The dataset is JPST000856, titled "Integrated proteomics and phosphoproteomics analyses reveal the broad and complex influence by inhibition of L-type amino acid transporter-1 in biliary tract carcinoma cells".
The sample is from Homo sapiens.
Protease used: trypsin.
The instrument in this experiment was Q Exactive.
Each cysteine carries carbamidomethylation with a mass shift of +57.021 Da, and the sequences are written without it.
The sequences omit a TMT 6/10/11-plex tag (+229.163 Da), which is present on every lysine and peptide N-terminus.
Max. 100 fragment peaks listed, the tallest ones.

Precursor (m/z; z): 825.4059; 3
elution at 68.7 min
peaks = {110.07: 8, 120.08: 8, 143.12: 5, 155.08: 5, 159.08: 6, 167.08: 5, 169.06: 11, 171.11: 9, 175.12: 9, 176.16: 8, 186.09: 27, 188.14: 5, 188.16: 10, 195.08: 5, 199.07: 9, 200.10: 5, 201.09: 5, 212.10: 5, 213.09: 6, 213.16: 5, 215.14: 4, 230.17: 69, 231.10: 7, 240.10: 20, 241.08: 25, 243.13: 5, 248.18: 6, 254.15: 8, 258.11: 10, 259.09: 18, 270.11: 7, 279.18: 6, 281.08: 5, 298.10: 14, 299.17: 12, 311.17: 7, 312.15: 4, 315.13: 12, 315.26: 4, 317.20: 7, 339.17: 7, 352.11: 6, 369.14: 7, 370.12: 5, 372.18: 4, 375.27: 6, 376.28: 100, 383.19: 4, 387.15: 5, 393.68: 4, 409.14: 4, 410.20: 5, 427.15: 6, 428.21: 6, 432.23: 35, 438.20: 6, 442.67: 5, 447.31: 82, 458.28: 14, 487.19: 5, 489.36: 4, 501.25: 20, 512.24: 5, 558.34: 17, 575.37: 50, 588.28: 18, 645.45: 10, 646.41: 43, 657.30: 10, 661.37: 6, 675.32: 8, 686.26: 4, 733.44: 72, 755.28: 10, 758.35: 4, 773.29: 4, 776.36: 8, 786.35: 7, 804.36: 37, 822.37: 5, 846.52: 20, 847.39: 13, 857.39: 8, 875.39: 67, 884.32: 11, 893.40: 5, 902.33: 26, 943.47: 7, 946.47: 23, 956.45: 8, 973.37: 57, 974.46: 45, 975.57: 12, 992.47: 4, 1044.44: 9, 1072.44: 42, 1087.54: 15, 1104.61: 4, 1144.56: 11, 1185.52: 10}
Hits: no confident match
Measured neutral mass: 2473.196 Da